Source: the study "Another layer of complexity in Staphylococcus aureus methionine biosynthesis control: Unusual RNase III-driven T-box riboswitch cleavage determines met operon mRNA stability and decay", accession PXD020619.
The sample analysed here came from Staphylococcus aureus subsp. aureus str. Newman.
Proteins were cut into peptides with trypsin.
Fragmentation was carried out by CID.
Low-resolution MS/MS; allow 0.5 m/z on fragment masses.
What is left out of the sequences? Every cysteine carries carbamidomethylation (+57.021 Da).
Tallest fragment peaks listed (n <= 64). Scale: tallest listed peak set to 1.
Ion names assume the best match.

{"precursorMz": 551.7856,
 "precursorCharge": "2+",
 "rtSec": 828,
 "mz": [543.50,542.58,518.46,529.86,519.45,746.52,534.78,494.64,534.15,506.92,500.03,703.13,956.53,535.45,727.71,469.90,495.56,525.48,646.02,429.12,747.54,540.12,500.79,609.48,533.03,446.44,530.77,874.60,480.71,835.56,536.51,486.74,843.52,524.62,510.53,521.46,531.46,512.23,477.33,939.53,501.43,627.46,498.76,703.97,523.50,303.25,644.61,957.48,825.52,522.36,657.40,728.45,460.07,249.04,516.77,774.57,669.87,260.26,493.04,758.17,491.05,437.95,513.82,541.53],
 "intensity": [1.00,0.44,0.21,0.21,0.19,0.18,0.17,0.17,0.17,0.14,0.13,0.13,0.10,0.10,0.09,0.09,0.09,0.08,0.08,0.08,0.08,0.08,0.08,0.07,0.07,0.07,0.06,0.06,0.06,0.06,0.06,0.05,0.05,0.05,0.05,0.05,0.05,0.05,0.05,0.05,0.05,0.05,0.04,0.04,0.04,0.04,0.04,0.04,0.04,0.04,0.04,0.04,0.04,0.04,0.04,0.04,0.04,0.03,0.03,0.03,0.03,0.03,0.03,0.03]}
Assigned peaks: 260.26 (y2) | 446.44 (y4) | 609.48 (y5) | 746.52 (y6) | 874.60 (y7) | 657.40 (b5) | 843.52 (b7) | 956.53 (b8) | 728.45 (y6-H2O) | 477.33 (b4-NH3) | 825.52 (b7-H2O) | 939.53 (b8-NH3) | 542.58 (precursor-H2O^2+) | 747.54 (y6 isotope) | 957.48 (b8 isotope)
Sequence: NNQHYSVLK
Certainty: very high
Mods: none | Formula: C48H75N15O15 | Monoisotopic mass: 1101.5567 Da | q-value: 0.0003 | Source protein: Phage exonuclease (NWMN_1922, A0A0H3K9M8) | Residues: 167-175 | Protein's organism: Staphylococcus aureus | Order taken from the database: S6-V7